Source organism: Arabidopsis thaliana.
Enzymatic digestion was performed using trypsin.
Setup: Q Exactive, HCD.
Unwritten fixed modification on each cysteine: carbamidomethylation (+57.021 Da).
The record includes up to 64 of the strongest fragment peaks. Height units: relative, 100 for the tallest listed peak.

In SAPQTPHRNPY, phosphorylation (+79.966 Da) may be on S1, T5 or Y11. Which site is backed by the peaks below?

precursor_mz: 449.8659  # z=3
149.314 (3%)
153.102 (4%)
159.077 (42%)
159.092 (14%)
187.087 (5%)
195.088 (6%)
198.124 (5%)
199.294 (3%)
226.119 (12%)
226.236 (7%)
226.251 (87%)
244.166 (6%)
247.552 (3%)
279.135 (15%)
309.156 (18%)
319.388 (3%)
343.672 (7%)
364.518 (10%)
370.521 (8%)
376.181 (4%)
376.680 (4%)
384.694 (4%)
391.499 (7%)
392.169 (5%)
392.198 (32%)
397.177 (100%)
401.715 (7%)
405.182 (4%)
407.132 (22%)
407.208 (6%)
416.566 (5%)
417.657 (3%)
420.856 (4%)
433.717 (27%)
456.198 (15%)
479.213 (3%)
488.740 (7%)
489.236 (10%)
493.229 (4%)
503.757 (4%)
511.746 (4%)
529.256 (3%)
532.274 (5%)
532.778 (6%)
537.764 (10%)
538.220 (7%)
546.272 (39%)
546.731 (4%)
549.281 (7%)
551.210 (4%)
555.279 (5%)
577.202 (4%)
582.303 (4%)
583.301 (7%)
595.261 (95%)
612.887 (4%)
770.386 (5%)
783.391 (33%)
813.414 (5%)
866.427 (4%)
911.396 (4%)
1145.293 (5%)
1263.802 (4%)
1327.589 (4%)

A fit to b2 at 159.077, y8++ at 546.731 and y9++ at 595.261 is obtained with T5 and not with S1. There is a fit between y2 at 279.135, y6++ at 392.198 and y6 at 783.391 and T5, and none between y2 at 279.135, y6++ at 392.198 and y6 at 783.391 and Y11. Answer: T5 (SAPQT[Phospho]PHRNPY).

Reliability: 0.99
Interpreted peaks: 159.077 (b2); 279.135 (y2); 343.672 (y5++); 392.198 (y6++); 397.177 (y9+++); 407.132 (int. PQT[Phospho]); 420.856 (y10+++); 433.717 (y7-H3PO4++); 538.220 (y8-NH3++); 546.272 (y9-H3PO4++); 546.731 (y8++); 549.281 (y4); 595.261 (y9++); 783.391 (y6); 866.427 (y7-H3PO4)